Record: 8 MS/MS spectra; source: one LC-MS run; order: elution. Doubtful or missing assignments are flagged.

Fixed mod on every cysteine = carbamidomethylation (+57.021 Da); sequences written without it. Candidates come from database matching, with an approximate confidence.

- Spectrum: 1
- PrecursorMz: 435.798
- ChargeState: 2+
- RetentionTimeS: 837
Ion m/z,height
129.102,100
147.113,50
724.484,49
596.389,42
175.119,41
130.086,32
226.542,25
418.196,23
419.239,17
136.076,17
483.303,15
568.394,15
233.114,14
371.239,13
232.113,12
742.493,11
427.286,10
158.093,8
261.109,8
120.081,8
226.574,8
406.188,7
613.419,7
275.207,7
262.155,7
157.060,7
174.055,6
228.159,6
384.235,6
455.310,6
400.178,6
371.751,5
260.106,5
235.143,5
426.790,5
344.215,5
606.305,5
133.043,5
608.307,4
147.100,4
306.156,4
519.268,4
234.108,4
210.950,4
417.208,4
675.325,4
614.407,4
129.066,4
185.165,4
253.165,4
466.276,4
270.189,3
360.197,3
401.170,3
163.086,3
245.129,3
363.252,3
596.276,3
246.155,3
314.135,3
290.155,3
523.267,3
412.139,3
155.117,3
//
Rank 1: IRNVLKK - 60%
Peak annotations:
129.10 → y1-H2O
130.09 → y1-NH3
147.11 → y1
253.17 → b2-NH3
270.19 → b2
275.21 → y2
384.24 → b3
426.79 → parent-H2O++
427.29 → parent-NH3++
455.31 → a4
466.28 → b4-NH3
483.30 → b4
568.39 → a5
596.39 → b5
724.48 → b6

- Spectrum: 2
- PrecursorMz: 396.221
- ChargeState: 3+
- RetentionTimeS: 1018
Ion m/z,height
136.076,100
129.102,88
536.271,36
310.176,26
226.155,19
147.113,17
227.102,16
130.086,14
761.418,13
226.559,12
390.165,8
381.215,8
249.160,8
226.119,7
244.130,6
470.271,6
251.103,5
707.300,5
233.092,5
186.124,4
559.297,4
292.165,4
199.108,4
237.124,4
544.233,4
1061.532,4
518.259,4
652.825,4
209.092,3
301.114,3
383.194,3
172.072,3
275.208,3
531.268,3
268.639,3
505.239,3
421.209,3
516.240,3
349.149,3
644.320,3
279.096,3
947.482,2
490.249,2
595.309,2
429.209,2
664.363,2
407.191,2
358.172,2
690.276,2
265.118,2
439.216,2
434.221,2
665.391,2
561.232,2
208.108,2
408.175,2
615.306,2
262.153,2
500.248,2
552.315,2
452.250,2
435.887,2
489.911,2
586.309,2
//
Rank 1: KTYEINYKK - 40%
Peak annotations:
129.10 → y1-H2O
130.09 → y1-NH3
136.08 → immonium Y
147.11 → y1
275.21 → y2
505.24 → b4-NH3
552.32 → y4
665.39 → y5

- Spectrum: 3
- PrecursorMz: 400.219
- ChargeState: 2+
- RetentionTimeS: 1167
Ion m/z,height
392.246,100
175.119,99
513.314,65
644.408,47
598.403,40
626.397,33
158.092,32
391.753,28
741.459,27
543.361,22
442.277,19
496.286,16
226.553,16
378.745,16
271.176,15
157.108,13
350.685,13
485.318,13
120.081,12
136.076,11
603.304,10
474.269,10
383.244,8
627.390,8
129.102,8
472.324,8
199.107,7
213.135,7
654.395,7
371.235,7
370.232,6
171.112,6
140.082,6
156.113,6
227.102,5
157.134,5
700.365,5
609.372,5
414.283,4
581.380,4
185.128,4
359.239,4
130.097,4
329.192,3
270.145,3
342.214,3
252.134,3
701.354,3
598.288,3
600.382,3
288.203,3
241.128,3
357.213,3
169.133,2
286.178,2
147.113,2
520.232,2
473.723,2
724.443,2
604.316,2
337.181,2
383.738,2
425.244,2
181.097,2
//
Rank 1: VPEVAER - 85%
Molecular formula: C34H58N10O12
Peak annotations:
157.11 → y1-H2O
158.09 → y1-NH3
169.13 → a2
175.12 → y1
350.69 → y6++
425.24 → b4
474.27 → y4
496.29 → b5
603.30 → y5
700.37 → y6
Likely interfering peptide: RTALAIR, 2+, precursor 400.76. Ions: y2 288.20, b3 329.19, y3 359.24, b4 442.28, y4 472.32, b5 513.31, y5 543.36, b6 626.40, y6 644.41

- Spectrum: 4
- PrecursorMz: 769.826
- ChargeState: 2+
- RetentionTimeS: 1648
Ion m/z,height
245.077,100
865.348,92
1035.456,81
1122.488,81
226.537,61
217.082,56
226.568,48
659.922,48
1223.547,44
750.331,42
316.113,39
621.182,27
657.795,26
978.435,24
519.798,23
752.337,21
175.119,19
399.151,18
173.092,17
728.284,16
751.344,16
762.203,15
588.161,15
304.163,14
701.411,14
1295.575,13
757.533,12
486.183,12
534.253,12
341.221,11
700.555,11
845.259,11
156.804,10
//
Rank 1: not identified

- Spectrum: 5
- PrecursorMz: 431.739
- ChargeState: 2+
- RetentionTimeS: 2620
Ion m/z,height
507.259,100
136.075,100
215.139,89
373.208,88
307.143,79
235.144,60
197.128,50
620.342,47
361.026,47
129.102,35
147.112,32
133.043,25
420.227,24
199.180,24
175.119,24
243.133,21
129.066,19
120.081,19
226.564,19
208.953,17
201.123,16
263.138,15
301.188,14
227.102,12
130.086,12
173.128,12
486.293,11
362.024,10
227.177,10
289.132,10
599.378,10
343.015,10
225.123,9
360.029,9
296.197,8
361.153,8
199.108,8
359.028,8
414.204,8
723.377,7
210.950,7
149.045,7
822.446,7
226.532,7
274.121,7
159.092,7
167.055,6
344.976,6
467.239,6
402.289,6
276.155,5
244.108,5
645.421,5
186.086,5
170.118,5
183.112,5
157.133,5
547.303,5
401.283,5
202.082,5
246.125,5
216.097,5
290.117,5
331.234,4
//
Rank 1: EIISLCK - 90%
Molecular formula: C37H67N9O12S
Peak annotations:
129.10 → y1-H2O
130.09 → y1-NH3
133.04 → immonium C(cam)
147.11 → y1
215.14 → a2
225.12 → b2-H2O
243.13 → b2
289.13 → y2-H2O
290.12 → y2-NH3
307.14 → y2
361.15 → internal-SLC
420.23 → y3
507.26 → y4
620.34 → y5

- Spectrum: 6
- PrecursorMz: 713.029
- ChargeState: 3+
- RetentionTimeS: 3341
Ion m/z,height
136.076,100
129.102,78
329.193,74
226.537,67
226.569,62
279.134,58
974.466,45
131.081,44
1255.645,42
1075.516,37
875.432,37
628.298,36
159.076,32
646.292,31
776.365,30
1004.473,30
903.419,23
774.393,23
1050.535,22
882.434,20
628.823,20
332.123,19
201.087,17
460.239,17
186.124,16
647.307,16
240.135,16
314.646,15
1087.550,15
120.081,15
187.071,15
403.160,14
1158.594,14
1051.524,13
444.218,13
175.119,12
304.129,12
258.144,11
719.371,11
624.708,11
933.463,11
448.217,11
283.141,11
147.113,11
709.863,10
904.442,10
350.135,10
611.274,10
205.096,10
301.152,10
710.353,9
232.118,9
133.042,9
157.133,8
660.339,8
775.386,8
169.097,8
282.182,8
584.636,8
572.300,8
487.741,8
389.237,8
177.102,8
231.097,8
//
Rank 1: no confident match

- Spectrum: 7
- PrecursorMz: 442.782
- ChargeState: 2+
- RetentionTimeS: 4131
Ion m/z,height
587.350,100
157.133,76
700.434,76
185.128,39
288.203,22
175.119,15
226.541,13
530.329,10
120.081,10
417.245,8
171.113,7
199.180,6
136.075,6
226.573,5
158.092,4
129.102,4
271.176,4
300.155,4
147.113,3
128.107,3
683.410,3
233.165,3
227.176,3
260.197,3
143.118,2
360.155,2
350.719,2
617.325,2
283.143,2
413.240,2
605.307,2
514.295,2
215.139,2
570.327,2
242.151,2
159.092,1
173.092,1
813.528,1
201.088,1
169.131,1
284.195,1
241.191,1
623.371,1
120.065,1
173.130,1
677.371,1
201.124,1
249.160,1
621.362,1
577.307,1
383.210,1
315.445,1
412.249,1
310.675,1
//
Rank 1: ALIGLELR - 98%
Molecular formula: C40H73N11O11
Peak annotations:
143.12 → internal-IG-CO
157.13 → a2
158.09 → y1-NH3
171.11 → internal-IG
175.12 → y1
185.13 → b2
199.18 → internal-LI-CO
227.18 → internal-LI
271.18 → y2-NH3
284.20 → internal-LIG
288.20 → y2
300.16 → internal-GLE
350.72 → y6++
413.24 → internal-IGLE
417.25 → y3
530.33 → y4
570.33 → y5-NH3
587.35 → y5
683.41 → y6-NH3
700.43 → y6

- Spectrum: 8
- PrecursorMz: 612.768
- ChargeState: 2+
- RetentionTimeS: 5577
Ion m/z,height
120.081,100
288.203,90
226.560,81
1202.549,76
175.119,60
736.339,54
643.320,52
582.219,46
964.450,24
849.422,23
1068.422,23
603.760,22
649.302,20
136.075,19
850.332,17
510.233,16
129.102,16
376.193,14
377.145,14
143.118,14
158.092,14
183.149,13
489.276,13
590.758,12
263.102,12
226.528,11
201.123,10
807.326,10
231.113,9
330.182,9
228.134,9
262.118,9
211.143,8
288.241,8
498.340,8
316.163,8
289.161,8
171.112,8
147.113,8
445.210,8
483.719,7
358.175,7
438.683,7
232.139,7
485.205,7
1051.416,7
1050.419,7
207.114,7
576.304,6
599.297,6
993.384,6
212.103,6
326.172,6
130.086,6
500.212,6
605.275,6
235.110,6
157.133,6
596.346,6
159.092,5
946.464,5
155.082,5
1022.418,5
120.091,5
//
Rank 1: no peptide assigned

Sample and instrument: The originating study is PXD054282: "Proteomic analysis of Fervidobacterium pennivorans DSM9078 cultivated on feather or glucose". The sample analysed here came from Fervidobacterium pennivorans DSM 9078. The study asks which enzymes the thermophilic anaerobe Fervidobacterium pennivorans DSM 9078 uses to degrade chicken feather keratin. Cells were grown with feather or glucose as the sole carbon source, and both the cellular proteome and the exoproteome were analysed by label-free shotgun proteomics. Conditions of this sample: strain: DSM 9078; genome: CP003260. Peptides were generated by digestion with trypsin. Acquisition instrument: Orbitrap Exploris 480.